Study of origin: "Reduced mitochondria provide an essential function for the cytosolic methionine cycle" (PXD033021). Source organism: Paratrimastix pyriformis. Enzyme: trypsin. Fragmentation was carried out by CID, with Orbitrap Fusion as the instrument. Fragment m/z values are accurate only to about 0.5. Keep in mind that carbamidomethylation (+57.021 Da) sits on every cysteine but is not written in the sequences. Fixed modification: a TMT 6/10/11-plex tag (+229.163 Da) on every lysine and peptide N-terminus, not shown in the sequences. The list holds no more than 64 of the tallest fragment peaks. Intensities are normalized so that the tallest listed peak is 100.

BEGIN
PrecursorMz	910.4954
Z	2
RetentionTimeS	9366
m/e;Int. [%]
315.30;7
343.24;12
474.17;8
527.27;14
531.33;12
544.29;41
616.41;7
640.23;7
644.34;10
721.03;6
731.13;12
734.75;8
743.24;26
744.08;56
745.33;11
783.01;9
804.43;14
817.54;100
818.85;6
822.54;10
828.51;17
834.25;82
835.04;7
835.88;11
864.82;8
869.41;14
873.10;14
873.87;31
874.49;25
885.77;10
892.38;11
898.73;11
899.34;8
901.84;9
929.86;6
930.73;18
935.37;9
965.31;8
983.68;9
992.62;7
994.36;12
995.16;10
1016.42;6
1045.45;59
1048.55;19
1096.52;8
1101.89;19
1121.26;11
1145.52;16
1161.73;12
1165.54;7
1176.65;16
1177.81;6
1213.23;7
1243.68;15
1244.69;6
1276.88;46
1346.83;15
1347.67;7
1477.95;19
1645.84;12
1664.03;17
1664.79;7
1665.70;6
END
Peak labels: y5 = 544.29 | b7 = 1048.55 | y10 = 1176.65 | y12 = 1346.83 | b5 = 804.43 | y5-NH3 = 527.27 | b1 = 343.24 | b13 = 1645.84 | b8 = 1161.73 | b3 = 531.33 | b4 = 644.34 | b6 = 935.37 | b2 = 474.17 | a1 = 315.30 | a4 = 616.41 | y12+i = 1347.67 | y10+i = 1177.81 | y9 = 1016.42
ID: LMGLCMLIDNAALR
Confidence in the match: 0.99
Formula: C75[13C]4H139N20[15N]O21S3; Monoisotopic mass: 1818.9721 Da; Protein: Uncharacterized protein (PAPYR_9221, A0ABQ8U8V7); Position in protein: 378-391; Species: Paratrimastix pyriformis; Measured neutral mass: 1818.976 Da